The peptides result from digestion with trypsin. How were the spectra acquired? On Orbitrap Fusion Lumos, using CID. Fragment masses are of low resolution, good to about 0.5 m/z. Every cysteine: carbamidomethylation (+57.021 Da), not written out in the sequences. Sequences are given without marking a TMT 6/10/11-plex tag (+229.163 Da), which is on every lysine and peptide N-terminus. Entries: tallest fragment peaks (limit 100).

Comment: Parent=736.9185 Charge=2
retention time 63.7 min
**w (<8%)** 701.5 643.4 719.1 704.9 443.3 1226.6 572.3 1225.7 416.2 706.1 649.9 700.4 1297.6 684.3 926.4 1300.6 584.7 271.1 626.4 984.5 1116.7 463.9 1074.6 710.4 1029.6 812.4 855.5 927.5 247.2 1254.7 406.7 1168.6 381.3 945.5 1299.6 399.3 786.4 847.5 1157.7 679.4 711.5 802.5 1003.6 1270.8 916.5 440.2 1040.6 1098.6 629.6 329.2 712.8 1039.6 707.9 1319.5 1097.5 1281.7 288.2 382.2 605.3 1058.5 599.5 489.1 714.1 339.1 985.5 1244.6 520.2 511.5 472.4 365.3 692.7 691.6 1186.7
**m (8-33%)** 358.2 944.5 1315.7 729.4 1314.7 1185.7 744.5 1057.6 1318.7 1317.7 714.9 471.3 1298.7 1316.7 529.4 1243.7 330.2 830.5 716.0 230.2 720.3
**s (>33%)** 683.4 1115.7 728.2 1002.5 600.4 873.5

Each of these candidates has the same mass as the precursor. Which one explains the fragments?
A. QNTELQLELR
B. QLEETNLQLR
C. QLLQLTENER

The answer is QLEETNLQLR, option B.

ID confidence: 99%
Ions assigned: 271.1 [y(2)-NH3] | 330.2 [a(1)] | 358.2 [b(1)] | 399.3 [y(3)-NH3] | 416.2 [y(3)] | 443.3 [a(2)] | 471.3 [b(2)] | 472.4 [b(2) isotope] | 529.4 [y(4)] | 572.3 [a(3)] | 600.4 [b(3)] | 626.4 [y(5)-NH3] | 643.4 [y(5)] | 701.5 [a(4)] | 728.2 [precursor-H2O++] | 729.4 [b(4)] | 744.5 [y(6)] | 812.4 [b(5)-H2O] | 830.5 [b(5)] | 855.5 [y(7)-H2O] | 873.5 [y(7)] | 926.4 [b(6)-H2O] | 944.5 [b(6)] | 945.5 [b(6) isotope] | 984.5 [y(8)-H2O] | 1002.5 [y(8)] | 1003.6 [y(8) isotope] | 1029.6 [a(7)] | 1057.6 [b(7)] | 1058.5 [b(7) isotope] | 1115.7 [y(9)] | 1116.7 [y(9) isotope] | 1168.6 [b(8)-NH3] | 1185.7 [b(8)] | 1186.7 [b(8) isotope] | 1298.7 [b(9)] | 1299.6 [b(9) isotope]